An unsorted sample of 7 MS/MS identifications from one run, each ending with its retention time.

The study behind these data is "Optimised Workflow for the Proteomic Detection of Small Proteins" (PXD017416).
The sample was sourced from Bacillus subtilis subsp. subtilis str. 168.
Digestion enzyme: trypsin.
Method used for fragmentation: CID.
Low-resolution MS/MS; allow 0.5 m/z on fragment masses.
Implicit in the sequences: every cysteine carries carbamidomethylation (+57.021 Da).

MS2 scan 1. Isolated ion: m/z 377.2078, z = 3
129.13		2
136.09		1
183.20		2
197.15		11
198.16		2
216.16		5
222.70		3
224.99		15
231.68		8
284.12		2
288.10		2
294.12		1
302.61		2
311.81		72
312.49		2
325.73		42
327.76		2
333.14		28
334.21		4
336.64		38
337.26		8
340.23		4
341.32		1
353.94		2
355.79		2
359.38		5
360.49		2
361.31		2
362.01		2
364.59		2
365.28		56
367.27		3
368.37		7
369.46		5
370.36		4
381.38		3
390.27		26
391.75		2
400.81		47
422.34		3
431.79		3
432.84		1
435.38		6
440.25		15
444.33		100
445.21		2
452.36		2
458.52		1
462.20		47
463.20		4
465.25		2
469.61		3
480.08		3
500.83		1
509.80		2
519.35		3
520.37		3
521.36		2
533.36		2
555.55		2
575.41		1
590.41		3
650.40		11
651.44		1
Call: EISKPIEGKE - 0.99
Assignments:
129.13		2 unassigned
136.09		1 unassigned
183.20		2 unassigned
197.15		11 unassigned
198.16		2 unassigned
216.16		5 unassigned
222.70		3 unassigned
224.99		15 b2-H2O
231.68		8 unassigned
284.12		2 unassigned
288.10		2 unassigned
294.12		1 unassigned
302.61		2 unassigned
311.81		72 unassigned
312.49		2 unassigned
325.73		42 b6-H2O 2+
327.76		2 unassigned
333.14		28 y3
334.21		4 unassigned
336.64		38 y6 2+
337.26		8 unassigned
340.23		4 unassigned
341.32		1 unassigned
353.94		2 unassigned
355.79		2 unassigned
359.38		5 unassigned
360.49		2 unassigned
361.31		2 unassigned
362.01		2 unassigned
364.59		2 unassigned
365.28		56 unassigned
367.27		3 unassigned
368.37		7 unassigned
369.46		5 unassigned
370.36		4 unassigned
381.38		3 unassigned
390.27		26 b7-H2O 2+
391.75		2 unassigned
400.81		47 y7 2+
422.34		3 unassigned
431.79		3 unassigned
432.84		1 unassigned
435.38		6 unassigned
440.25		15 b4-H2O
444.33		100 y8 2+
445.21		2 unassigned
452.36		2 unassigned
458.52		1 unassigned
462.20		47 y4
463.20		4 y4 13C
465.25		2 unassigned
469.61		3 unassigned
480.08		3 unassigned
500.83		1 unassigned
509.80		2 unassigned
519.35		3 unassigned
520.37		3 unassigned
521.36		2 unassigned
533.36		2 unassigned
555.55		2 unassigned
575.41		1 unassigned
590.41		3 unassigned
650.40		11 b6-H2O
651.44		1 b6-H2O 13C
Eluted at 12.7 min

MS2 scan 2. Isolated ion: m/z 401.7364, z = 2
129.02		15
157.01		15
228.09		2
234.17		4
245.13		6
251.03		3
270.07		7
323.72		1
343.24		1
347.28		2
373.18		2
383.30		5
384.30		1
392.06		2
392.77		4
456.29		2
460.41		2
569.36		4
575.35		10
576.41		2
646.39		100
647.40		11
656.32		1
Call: GVADILSK - 0.99
Assignments:
129.02		15 a2 or y1-H2O
157.01		15 b2
228.09		2 b3
234.17		4 y2
245.13		6 unassigned
251.03		3 unassigned
270.07		7 unassigned
323.72		1 unassigned
343.24		1 b4
347.28		2 y3
373.18		2 unassigned
383.30		5 unassigned
384.30		1 unassigned
392.06		2 unassigned
392.77		4 parent-H2O 2+
456.29		2 b5
460.41		2 y4
569.36		4 b6
575.35		10 y5
576.41		2 y5 13C
646.39		100 y6
647.40		11 y6 13C
656.32		1 unassigned
Eluted at 31.3 min

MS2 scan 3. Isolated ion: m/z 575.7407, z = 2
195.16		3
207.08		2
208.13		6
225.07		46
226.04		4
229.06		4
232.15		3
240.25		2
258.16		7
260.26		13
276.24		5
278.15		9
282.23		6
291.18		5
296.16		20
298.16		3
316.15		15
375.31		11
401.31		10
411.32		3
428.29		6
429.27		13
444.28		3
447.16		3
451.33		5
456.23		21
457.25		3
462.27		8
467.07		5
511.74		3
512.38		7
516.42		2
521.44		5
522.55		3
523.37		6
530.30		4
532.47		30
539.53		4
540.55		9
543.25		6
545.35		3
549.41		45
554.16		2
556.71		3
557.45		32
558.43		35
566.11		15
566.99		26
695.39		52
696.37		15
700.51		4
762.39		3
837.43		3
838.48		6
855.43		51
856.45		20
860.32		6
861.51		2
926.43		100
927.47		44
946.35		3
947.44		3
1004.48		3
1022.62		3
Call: SHACPFCSGK - 0.99
Assignments:
195.16		3 unassigned
207.08		2 b2-H2O
208.13		6 unassigned
225.07		46 b2
226.04		4 unassigned
229.06		4 unassigned
232.15		3 unassigned
240.25		2 unassigned
258.16		7 unassigned
260.26		13 unassigned
276.24		5 unassigned
278.15		9 b3-H2O
282.23		6 unassigned
291.18		5 y3
296.16		20 b3
298.16		3 unassigned
316.15		15 unassigned
375.31		11 unassigned
401.31		10 unassigned
411.32		3 unassigned
428.29		6 unassigned
429.27		13 unassigned
444.28		3 unassigned
447.16		3 unassigned
451.33		5 y4
456.23		21 b4
457.25		3 b4 13C
462.27		8 unassigned
467.07		5 unassigned
511.74		3 unassigned
512.38		7 unassigned
516.42		2 unassigned
521.44		5 unassigned
522.55		3 unassigned
523.37		6 unassigned
530.30		4 unassigned
532.47		30 y9 2+
539.53		4 unassigned
540.55		9 unassigned
543.25		6 unassigned
545.35		3 unassigned
549.41		45 unassigned
554.16		2 unassigned
556.71		3 unassigned
557.45		32 unassigned
558.43		35 unassigned
566.11		15 unassigned
566.99		26 parent-H2O 2+
695.39		52 y6
696.37		15 y6 13C
700.51		4 unassigned
762.39		3 unassigned
837.43		3 y7-H2O
838.48		6 unassigned
855.43		51 y7
856.45		20 y7 13C
860.32		6 b7
861.51		2 b7 13C
926.43		100 y8
927.47		44 y8 13C
946.35		3 unassigned
947.44		3 b8
1004.48		3 b9
1022.62		3 unassigned
Eluted at 9.9 min

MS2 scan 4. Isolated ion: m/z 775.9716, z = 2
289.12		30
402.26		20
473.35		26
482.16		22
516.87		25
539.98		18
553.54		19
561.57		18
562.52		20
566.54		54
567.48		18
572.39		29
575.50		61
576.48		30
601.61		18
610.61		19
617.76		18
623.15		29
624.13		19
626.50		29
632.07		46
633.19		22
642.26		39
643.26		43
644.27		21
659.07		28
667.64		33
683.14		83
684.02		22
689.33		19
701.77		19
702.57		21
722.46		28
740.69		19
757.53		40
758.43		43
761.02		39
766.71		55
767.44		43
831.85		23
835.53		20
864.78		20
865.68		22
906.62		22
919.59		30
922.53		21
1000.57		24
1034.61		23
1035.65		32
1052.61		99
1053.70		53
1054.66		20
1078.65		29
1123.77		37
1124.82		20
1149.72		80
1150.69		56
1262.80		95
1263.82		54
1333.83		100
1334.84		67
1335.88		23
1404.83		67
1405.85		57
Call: SVLQAPVRNLALAAK - 0.99
Assignments:
289.12		30 y3
402.26		20 y4
473.35		26 y5
482.16		22 unassigned
516.87		25 unassigned
539.98		18 b10 2+
553.54		19 unassigned
561.57		18 unassigned
562.52		20 y11 2+
566.54		54 unassigned
567.48		18 unassigned
572.39		29 unassigned
575.50		61 b11 2+
576.48		30 unassigned
601.61		18 unassigned
610.61		19 unassigned
617.76		18 unassigned
623.15		29 unassigned
624.13		19 unassigned
626.50		29 y12 2+
632.07		46 b12 2+
633.19		22 unassigned
642.26		39 unassigned
643.26		43 unassigned
644.27		21 unassigned
659.07		28 unassigned
667.64		33 b13 2+
683.14		83 y13 2+
684.02		22 unassigned
689.33		19 unassigned
701.77		19 unassigned
702.57		21 unassigned
722.46		28 unassigned
740.69		19 unassigned
757.53		40 unassigned
758.43		43 unassigned
761.02		39 unassigned
766.71		55 parent-H2O 2+
767.44		43 unassigned
831.85		23 unassigned
835.53		20 unassigned
864.78		20 unassigned
865.68		22 unassigned
906.62		22 unassigned
919.59		30 unassigned
922.53		21 unassigned
1000.57		24 unassigned
1034.61		23 unassigned
1035.65		32 unassigned
1052.61		99 y10
1053.70		53 y10 13C
1054.66		20 unassigned
1078.65		29 b10
1123.77		37 y11
1124.82		20 y11 13C
1149.72		80 b11
1150.69		56 b11 13C
1262.80		95 b12
1263.82		54 b12 13C
1333.83		100 b13
1334.84		67 b13 13C
1335.88		23 unassigned
1404.83		67 b14
1405.85		57 b14 13C
Eluted at 30.2 min

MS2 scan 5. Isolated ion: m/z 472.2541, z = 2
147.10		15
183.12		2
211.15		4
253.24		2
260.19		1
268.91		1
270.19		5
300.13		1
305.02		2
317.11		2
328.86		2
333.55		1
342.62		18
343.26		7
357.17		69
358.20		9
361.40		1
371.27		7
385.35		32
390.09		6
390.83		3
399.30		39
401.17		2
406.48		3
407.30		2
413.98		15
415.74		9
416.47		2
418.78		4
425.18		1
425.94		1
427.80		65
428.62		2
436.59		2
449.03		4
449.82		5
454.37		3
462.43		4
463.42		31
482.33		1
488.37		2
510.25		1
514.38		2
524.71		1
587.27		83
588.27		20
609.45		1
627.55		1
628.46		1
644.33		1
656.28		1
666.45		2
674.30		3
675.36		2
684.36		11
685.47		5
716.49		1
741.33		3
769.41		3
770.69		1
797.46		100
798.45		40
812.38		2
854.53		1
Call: LREGMPIGA - 0.99
Assignments:
147.10		15 y2
183.12		2 unassigned
211.15		4 unassigned
253.24		2 b2-NH3
260.19		1 unassigned
268.91		1 unassigned
270.19		5 b2
300.13		1 unassigned
305.02		2 unassigned
317.11		2 unassigned
328.86		2 unassigned
333.55		1 unassigned
342.62		18 b6 2+
343.26		7 unassigned
357.17		69 y4
358.20		9 y4 13C
361.40		1 unassigned
371.27		7 a3
385.35		32 unassigned
390.09		6 unassigned
390.83		3 unassigned
399.30		39 b3
401.17		2 unassigned
406.48		3 unassigned
407.30		2 unassigned
413.98		15 unassigned
415.74		9 y8 2+
416.47		2 unassigned
418.78		4 unassigned
425.18		1 unassigned
425.94		1 unassigned
427.80		65 b8 2+
428.62		2 unassigned
436.59		2 unassigned
449.03		4 unassigned
449.82		5 unassigned
454.37		3 unassigned
462.43		4 unassigned
463.42		31 parent-H2O 2+
482.33		1 unassigned
488.37		2 unassigned
510.25		1 unassigned
514.38		2 unassigned
524.71		1 unassigned
587.27		83 b5
588.27		20 b5 13C
609.45		1 unassigned
627.55		1 unassigned
628.46		1 unassigned
644.33		1 unassigned
656.28		1 unassigned
666.45		2 unassigned
674.30		3 y7
675.36		2 y7 13C
684.36		11 b6
685.47		5 b6 13C
716.49		1 unassigned
741.33		3 unassigned
769.41		3 a7
770.69		1 unassigned
797.46		100 b7
798.45		40 b7 13C
812.38		2 unassigned
854.53		1 unassigned
Eluted at 24.0 min

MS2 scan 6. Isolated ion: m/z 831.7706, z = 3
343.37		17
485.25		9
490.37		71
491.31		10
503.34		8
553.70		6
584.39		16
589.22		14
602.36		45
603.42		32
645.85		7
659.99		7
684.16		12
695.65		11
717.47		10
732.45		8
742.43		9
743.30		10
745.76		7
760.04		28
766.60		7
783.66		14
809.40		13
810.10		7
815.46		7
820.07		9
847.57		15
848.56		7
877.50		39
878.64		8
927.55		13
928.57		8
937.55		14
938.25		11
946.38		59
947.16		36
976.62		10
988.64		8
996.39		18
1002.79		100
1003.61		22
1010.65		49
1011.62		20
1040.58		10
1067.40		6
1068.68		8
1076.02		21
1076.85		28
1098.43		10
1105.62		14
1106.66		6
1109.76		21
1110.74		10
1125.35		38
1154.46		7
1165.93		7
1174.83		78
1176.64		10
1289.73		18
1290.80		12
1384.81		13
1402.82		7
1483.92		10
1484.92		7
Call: GIGAGFVPDILNTEVYDEIFPVK - 0.99
Assignments:
343.37		17 y3
485.25		9 b6-H2O
490.37		71 y4
491.31		10 y4 13C
503.34		8 b6
553.70		6 unassigned
584.39		16 b7-H2O
589.22		14 unassigned
602.36		45 b7
603.42		32 unassigned
645.85		7 unassigned
659.99		7 unassigned
684.16		12 b14-H2O 2+
695.65		11 unassigned
717.47		10 unassigned
732.45		8 y6
742.43		9 b15 2+
743.30		10 unassigned
745.76		7 unassigned
760.04		28 unassigned
766.60		7 unassigned
783.66		14 unassigned
809.40		13 unassigned
810.10		7 unassigned
815.46		7 unassigned
820.07		9 unassigned
847.57		15 y7
848.56		7 y7 13C
877.50		39 unassigned
878.64		8 unassigned
927.55		13 b10
928.57		8 b10 13C
937.55		14 unassigned
938.25		11 unassigned
946.38		59 b18 2+ or y16 2+
947.16		36 unassigned
976.62		10 unassigned
988.64		8 unassigned
996.39		18 y17 2+
1002.79		100 b19 2+
1003.61		22 unassigned
1010.65		49 y8
1011.62		20 y8 13C
1040.58		10 b11
1067.40		6 unassigned
1068.68		8 unassigned
1076.02		21 b20 2+
1076.85		28 unassigned
1098.43		10 y19 2+
1105.62		14 unassigned
1106.66		6 unassigned
1109.76		21 y9
1110.74		10 y9 13C
1125.35		38 unassigned
1154.46		7 unassigned
1165.93		7 unassigned
1174.83		78 unassigned
1176.64		10 unassigned
1289.73		18 unassigned
1290.80		12 unassigned
1384.81		13 b14
1402.82		7 unassigned
1483.92		10 b15
1484.92		7 b15 13C
Eluted at 68.3 min

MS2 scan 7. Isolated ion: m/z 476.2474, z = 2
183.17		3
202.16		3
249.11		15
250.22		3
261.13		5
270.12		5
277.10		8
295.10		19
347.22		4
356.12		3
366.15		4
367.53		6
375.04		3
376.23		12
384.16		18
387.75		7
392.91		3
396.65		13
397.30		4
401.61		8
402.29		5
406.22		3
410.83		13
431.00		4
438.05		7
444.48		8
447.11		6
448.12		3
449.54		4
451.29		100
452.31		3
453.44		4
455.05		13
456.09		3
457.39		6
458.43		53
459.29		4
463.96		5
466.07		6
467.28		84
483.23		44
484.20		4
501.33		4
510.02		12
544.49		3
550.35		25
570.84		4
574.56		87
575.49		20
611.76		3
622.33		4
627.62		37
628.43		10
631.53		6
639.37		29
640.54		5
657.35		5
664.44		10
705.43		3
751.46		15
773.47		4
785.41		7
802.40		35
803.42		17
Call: EASNVRYL - 0.99
Assignments:
183.17		3 b2-H2O
202.16		3 unassigned
249.11		15 unassigned
250.22		3 unassigned
261.13		5 unassigned
270.12		5 b3-H2O
277.10		8 unassigned
295.10		19 y2
347.22		4 unassigned
356.12		3 unassigned
366.15		4 unassigned
367.53		6 unassigned
375.04		3 unassigned
376.23		12 y6 2+
384.16		18 b4-H2O
387.75		7 unassigned
392.91		3 unassigned
396.65		13 unassigned
397.30		4 unassigned
401.61		8 unassigned
402.29		5 unassigned
406.22		3 unassigned
410.83		13 b7 2+
431.00		4 unassigned
438.05		7 unassigned
444.48		8 unassigned
447.11		6 unassigned
448.12		3 unassigned
449.54		4 unassigned
451.29		100 y3
452.31		3 y3 13C
453.44		4 unassigned
455.05		13 unassigned
456.09		3 unassigned
457.39		6 unassigned
458.43		53 unassigned
459.29		4 unassigned
463.96		5 unassigned
466.07		6 unassigned
467.28		84 parent-H2O 2+
483.23		44 b5-H2O
484.20		4 unassigned
501.33		4 b5
510.02		12 unassigned
544.49		3 unassigned
550.35		25 y4
570.84		4 unassigned
574.56		87 unassigned
575.49		20 unassigned
611.76		3 unassigned
622.33		4 unassigned
627.62		37 unassigned
628.43		10 unassigned
631.53		6 unassigned
639.37		29 b6-H2O
640.54		5 b6-H2O 13C
657.35		5 b6
664.44		10 y5
705.43		3 unassigned
751.46		15 y6
773.47		4 unassigned
785.41		7 unassigned
802.40		35 b7-H2O
803.42		17 unassigned
Eluted at 19.9 min